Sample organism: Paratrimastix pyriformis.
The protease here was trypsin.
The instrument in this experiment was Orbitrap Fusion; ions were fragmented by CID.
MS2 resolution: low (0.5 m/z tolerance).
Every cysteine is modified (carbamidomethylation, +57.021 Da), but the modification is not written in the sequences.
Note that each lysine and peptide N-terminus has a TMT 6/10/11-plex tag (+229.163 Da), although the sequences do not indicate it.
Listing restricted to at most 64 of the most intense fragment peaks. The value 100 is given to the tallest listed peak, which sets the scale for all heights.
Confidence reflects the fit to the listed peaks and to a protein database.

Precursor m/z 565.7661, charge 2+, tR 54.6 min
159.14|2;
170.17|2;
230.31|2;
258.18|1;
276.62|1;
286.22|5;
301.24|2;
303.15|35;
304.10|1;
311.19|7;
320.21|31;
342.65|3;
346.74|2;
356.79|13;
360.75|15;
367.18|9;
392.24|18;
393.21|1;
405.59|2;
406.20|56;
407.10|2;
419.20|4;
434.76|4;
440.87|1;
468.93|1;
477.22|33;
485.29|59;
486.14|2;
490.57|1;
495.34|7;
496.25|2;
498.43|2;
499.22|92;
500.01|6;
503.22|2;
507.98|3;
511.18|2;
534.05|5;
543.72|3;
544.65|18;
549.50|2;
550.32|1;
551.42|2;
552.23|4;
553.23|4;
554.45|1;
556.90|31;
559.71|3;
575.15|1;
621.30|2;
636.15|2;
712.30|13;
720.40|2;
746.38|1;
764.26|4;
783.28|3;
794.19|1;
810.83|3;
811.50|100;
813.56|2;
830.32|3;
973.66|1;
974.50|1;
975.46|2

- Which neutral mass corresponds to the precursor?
  Subtract 1.00728 from the m/z and multiply the result by 2: 1129.518 Da.

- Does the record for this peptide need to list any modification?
  Nope.

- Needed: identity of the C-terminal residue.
  Aspartate [D].

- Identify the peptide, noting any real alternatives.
  * HQGCVWD | 99%

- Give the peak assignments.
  {"320.21": "y2", "356.79": "b4(2+)", "367.18": "b1", "406.20": "b5(2+)", "419.20": "y3", "477.22": "b2-18", "495.34": "b2", "496.25": "b2 iso1", "499.22": "b6(2+)", "552.23": "b3", "556.90": "precursor-18(2+)", "712.30": "b4", "764.26": "y6", "811.50": "b5"}

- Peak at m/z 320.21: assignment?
  The ion at m/z 320.21 is y2, corresponding to the last 2 residues (WD), charge 1+.

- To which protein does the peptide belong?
  Adenosine kinase (PAPYR_5694, A0ABQ8UGW6), residues 338 to 344.

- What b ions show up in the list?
  b1, b2, b3, b4, b5 and b6.